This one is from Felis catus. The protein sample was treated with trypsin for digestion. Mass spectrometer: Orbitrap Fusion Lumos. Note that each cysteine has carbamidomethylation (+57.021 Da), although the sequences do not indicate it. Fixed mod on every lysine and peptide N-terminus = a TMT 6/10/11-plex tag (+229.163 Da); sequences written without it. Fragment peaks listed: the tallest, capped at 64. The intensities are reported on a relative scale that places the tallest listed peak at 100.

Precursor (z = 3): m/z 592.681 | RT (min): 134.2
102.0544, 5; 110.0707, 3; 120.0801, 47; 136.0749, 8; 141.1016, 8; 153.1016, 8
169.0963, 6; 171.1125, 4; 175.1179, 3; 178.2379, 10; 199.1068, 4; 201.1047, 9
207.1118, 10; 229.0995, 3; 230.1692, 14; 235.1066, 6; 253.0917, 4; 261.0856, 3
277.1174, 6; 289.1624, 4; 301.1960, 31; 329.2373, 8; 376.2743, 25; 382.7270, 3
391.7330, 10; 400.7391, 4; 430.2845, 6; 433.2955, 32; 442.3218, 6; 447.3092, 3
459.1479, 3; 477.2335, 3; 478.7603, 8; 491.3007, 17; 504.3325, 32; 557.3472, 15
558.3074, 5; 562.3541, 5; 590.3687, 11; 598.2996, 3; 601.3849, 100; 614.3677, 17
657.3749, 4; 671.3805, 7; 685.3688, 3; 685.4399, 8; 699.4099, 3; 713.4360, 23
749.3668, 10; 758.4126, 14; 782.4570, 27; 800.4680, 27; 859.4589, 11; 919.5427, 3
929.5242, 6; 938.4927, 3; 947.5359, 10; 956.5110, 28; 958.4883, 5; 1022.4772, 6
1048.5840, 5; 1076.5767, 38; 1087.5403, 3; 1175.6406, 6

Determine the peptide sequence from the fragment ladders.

For the precursor at m/z 592.681 in charge state 3+, the neutral mass is 1775.021 Da.

y series (read from the C-terminus; start 19.018, water plus a proton):
y1 376.2743: +357.2565 = K(+229.16)
y2 433.2955: +57.0212 = G
y3 504.3325: +71.0370 = A
y4 601.3849: +97.0524 = P
Taking the last y ion from MH+ leaves 1174.64 = an unassigned stretch

b fragments, read from the N-terminus, starting with one proton (1.007):
b1 329.2373: +328.2300 = V with the terminal +229.16
b2 442.3218: +113.0845 = L/I
b3 557.3472: +115.0254 = D
b4 614.3677: +57.0205 = G
b5 713.4360: +99.0683 = V
b6 800.4680: +87.0320 = S
b7 947.5359: +147.0679 = F
b8 1076.5767: +129.0408 = E
b9 1175.6406: +99.0639 = V

The match is the peptide VLDGVSFEVPAGK. Its calculated mass is 1775.023 Da. Caveat: nothing in these steps tells L from I.

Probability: 0.99
Peak annotations: 102.0544 = Imm-E, 120.0801 = Imm-F, 141.1016 = int PA-CO, 169.0963 = int PA, 207.1118 = int SF-CO, 230.1692 = whole tag, 235.1066 = int SF, 277.1174 = int FE, 301.1960 = y4 2+, 329.2373 = b1, 376.2743 = y1, 433.2955 = y2, 442.3218 = b2, 504.3325 = y3, 557.3472 = b3, 601.3849 = y4, 614.3677 = b4, 685.4399 = a5, 713.4360 = b5, 782.4570 = b6-H2O, 800.4680 = b6, 919.5427 = a7, 929.5242 = b7-H2O, 947.5359 = b7, 1048.5840 = a8, 1076.5767 = b8, 1175.6406 = b9